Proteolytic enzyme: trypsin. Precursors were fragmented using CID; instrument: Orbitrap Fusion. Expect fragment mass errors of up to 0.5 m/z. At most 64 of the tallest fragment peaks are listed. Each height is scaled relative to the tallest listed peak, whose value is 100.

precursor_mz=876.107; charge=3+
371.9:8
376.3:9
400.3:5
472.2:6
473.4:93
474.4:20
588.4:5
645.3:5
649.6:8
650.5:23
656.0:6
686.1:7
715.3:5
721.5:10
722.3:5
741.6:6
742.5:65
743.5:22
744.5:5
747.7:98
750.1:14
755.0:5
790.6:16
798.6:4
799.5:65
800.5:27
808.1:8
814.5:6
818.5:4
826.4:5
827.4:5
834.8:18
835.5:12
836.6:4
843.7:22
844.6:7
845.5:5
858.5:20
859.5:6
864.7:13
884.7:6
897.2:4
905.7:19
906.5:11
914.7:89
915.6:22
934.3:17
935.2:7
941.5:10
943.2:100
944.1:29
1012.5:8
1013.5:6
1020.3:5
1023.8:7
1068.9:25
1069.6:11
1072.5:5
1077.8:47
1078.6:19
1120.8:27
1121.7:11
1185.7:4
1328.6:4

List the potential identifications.
#1 QEEPPPGPQRPDQSAAAAGPGDPK[+229.1629] (prob. 99%)

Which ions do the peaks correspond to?
y1 at 376.3; y2 at 473.4; y3 at 588.4; y4 at 645.3; y5 at 742.5; y5++ at 371.9; y6 at 799.5; y6++ at 400.3; y8 at 941.5; y9 at 1012.5; y19++ at 1023.8; y21++ at 1120.8; y21+++ at 747.7; y22+++ at 790.6; b12 at 1328.6; b15++ at 808.1; b16++ at 843.7; b18++ at 914.7; b19++ at 943.2; b21++ at 1020.3; b22++ at 1077.8; b8-H2O at 814.5; b18-H2O++ at 905.7; y2 isotope at 474.4; y5 isotope at 743.5; y6 isotope at 800.5; y9 isotope at 1013.5